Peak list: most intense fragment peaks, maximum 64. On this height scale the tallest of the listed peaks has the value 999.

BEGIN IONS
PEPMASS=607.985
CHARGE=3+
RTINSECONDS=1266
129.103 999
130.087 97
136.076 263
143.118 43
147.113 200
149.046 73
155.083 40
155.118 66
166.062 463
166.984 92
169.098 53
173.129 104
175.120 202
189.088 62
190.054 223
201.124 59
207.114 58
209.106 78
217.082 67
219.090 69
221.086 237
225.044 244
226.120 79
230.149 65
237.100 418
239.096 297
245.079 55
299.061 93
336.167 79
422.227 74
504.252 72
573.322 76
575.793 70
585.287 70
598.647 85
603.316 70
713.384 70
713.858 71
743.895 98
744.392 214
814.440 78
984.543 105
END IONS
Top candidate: (+27.99)-HAVSEGTKAVTKYTSSK
ID confidence: probable, 90%
Modifications: formylation on the N-terminus
Monoisotopic mass: 1820.9268 Da
Backbone bonds with an ion: 9 of 16
Neutral mass: 1820.933 Da
Ions assigned:
y1-H2O 129.103
b1 166.062
b2 237.100
imm Y 136.076
y1 147.113
y9 984.543
y14 2+ 743.895
y1-NH3 130.087
b3 336.167
a2 209.106
y7 814.440
y4 422.227
y6 713.384
y5 585.287
b2-H2O 219.090

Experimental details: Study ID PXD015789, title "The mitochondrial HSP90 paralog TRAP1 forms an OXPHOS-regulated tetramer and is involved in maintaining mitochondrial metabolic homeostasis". Material from Homo sapiens was analysed. Recorded for this sample: strain: HEK293T; material: mitochondrial lysate pull-down; treatment: bait: TRAP1 wild type. Enzyme used for proteolysis: trypsin. Which instrument and fragmentation? Q Exactive and HCD.